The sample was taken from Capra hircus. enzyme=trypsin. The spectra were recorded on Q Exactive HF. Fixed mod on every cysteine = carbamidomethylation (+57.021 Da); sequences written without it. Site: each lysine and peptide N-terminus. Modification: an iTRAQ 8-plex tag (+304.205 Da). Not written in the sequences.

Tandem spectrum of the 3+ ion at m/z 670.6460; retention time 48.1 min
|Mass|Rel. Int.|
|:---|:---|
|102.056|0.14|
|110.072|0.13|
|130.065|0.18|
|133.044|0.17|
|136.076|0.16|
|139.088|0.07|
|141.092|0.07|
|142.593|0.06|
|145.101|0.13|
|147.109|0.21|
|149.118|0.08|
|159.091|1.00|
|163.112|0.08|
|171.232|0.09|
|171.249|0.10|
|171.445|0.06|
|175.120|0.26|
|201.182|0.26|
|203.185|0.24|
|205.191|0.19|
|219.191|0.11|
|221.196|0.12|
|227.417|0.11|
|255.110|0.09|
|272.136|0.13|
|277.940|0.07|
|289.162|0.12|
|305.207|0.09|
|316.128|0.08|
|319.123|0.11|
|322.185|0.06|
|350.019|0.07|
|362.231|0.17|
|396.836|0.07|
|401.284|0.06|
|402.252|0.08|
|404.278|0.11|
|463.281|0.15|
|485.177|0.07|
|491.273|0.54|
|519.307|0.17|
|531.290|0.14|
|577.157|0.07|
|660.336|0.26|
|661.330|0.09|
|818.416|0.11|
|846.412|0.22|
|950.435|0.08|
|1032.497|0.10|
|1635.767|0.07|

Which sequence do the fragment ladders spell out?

Precursor m/z 670.6460, charge 3+, neutral mass 2008.916 Da.

y series, C-terminal end first, starting from the mass of water plus a proton (19.018):
y1 175.120: +156.102 = R
y2 289.162: +114.042 = N
y3 402.252: +113.090 = L/I
y4 531.290: +129.038 = E
y5 660.336: +129.046 = E
y6 846.412: +186.076 = W
y7 1032.497: +186.085 = W
The last y ion falls 977.43 short of MH+, which corresponds to a gap that this step does not resolve

Beginning at a proton (1.007), read the b ions from the N-terminus:
b1 362.231: +361.224 = G with the terminal +304.21
b2 491.273: +129.042 = E
b? 818.416: +327.143 = a gap that this step does not resolve

b 818.416 plus y 1032.497 differs from the neutral mass plus two protons by 160.02 = C(+57.02)

Partial sequence: GE(327.143 Da)CWWEELNR. Mass does not tell L from I, so L stands for either.

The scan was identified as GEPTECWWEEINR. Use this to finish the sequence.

327.143 = PTE (calculated 327.143)
Calculated mass 2008.926 Da; observed 2008.916 Da.

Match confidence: high, 99%
Fragment ions:
- 159.091: immonium W
- 491.273: b2
- 660.336: y5
- 175.120: y1
- 846.412: y6
- 133.044: immonium C(cam)
- 362.231: b1
- 463.281: a2
- 102.056: immonium E
- 531.290: y4
- 272.136: y2-NH3
- 289.162: y2
- 818.416: b5
- 1032.497: y7
- 402.252: y3
- 316.128: int(WE)